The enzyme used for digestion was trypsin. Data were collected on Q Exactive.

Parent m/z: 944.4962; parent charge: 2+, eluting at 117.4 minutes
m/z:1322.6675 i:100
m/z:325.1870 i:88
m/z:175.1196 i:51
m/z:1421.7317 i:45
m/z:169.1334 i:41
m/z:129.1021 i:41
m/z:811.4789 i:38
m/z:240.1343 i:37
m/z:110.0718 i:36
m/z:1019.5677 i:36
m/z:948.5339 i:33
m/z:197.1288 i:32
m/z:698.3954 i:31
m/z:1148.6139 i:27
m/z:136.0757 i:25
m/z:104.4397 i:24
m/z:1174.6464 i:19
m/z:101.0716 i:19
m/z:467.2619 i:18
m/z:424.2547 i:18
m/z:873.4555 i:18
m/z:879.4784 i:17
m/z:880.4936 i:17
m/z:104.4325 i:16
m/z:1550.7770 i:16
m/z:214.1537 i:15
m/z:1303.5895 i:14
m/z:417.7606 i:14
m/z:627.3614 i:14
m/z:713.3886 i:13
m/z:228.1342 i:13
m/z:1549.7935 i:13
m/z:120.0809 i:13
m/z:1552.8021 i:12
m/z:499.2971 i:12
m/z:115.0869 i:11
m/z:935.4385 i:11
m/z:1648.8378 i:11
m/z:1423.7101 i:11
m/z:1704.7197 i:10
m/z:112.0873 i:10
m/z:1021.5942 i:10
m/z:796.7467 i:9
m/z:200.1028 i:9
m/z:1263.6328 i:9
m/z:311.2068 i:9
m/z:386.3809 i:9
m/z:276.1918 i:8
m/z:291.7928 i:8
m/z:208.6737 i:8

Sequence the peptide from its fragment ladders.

The precursor has m/z 944.4962 and charge 2+, which gives a neutral mass of 1886.978 Da.

Start at 19.018 (water plus a proton) and follow the y series from the C-terminus:
y1 175.1196: +156.1018 = R
y ion 499.2971: +324.1775 = a gap of unknown composition
y ion 627.3614: +128.0643 = Q
y ion 698.3954: +71.0340 = A
y ion 811.4789: +113.0835 = L/I
y ion 948.5339: +137.0550 = H
y ion 1019.5677: +71.0338 = A
y ion 1148.6139: +129.0462 = E
y ion 1322.6675: +174.0536 = perhaps S + S
y ion 1421.7317: +99.0642 = V
y ion 1549.7935: +128.0618 = Q
From the last y ion up to MH+: 338.19 = a gap of unknown composition

The b series goes from the N-terminus, and its starting value is a proton (1.007):
b ion 240.1343: +239.1270 = a gap of unknown composition
b ion 467.2619: +227.1276 = tentatively A + R, or L/I + N, or Q + V, order unknown

Across the two ladders, b 240.1343 to the complement of y 1549.7935: 99.06 = V

Putting the steps together: [gap 239.1270]VQV[gap 174.0536]EAHLAQ[gap 324.1775]R. This is not a full sequence. L stands for leucine or isoleucine, which have the same mass.

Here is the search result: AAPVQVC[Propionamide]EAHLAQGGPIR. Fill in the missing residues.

239.1270 Da is AAP, whose residues add up to 239.127.
174.0536 Da is C[Propionamide], whose residues add up to 174.046.
324.1775 Da is GGPI, whose residues add up to 324.180.
The peptide's calculated mass is 1886.979 Da.

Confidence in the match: very likely
Fragment annotation: 1322.6675 is y12+ | 325.1870 is int. PVQ | 175.1196 is y1+ | 1421.7317 is y13+ | 169.1334 is int. PV-CO | 811.4789 is y8+ | 240.1343 is b3+ | 110.0718 is Imm-H | 1019.5677 is y10+ | 948.5339 is y9+ | 197.1288 is int. PV | 698.3954 is y7+ | 1148.6139 is y11+ | 101.0716 is Imm-Q | 467.2619 is b5+ | 424.2547 is int. PVQV | 873.4555 is y16++ | 627.3614 is y6+ | 228.1342 is int. VQ | 1549.7935 is y14+ | 499.2971 is y5+ | 115.0869 is a2+ | 1648.8378 is y15+ | 112.0873 is Imm-R-NH3 | 200.1028 is int. AQ